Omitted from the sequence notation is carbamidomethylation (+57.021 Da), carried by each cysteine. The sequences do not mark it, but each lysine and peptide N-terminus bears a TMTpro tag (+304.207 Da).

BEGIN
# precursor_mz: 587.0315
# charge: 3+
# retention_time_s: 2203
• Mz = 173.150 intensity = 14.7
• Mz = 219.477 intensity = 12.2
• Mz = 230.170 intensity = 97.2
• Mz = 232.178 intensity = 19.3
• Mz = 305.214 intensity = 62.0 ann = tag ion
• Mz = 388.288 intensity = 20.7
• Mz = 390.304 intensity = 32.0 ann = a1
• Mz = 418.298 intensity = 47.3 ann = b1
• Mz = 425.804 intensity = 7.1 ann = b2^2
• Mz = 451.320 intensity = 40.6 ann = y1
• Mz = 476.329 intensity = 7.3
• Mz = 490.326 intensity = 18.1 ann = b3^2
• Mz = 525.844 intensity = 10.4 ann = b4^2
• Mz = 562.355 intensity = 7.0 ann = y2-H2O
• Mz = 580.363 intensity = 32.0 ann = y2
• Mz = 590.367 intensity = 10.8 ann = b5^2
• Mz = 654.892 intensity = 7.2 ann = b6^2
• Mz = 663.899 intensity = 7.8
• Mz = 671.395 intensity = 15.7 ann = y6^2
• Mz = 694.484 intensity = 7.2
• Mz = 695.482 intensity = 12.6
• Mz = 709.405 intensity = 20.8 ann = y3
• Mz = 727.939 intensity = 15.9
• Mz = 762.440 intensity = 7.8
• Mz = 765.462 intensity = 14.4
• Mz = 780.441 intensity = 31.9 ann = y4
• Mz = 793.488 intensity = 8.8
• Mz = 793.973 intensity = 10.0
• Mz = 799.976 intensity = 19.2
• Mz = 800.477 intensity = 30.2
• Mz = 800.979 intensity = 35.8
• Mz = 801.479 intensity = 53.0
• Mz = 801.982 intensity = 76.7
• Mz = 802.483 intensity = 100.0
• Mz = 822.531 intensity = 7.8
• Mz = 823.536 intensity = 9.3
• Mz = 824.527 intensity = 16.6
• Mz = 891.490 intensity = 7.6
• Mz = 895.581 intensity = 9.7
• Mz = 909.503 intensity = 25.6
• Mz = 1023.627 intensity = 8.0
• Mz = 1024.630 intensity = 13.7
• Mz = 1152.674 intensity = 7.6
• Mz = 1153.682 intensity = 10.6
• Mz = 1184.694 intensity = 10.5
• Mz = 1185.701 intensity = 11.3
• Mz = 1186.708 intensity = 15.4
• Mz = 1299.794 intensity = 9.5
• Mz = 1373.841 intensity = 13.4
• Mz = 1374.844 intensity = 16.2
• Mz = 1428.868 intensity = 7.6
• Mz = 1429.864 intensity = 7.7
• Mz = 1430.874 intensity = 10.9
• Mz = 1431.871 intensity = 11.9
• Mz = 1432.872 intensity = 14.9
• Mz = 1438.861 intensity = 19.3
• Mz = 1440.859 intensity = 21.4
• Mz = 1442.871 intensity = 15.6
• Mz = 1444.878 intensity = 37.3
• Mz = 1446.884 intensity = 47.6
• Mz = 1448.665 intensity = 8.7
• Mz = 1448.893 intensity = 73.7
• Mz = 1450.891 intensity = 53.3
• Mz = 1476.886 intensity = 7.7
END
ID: IKEAEEK
Probability: 0.95
Competing matches: LEKAEEK (prob. 0.05)
Another sequence also explains some of the peaks.
Modified residues: only the fixed ones
Formula: C60[13C]21H138N12[15N]6O23
Precursor mass error: +1.0 ppm
Intensity explained: 24%
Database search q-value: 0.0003
Precursor neutral mass: 1758.073 Da
Order not fixed by the main ion series: none

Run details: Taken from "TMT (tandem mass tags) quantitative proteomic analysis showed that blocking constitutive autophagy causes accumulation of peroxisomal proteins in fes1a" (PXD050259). The material is from Arabidopsis thaliana. Cleaved with trypsin. MS2 spectra: HCD, acquired on Q Exactive HF.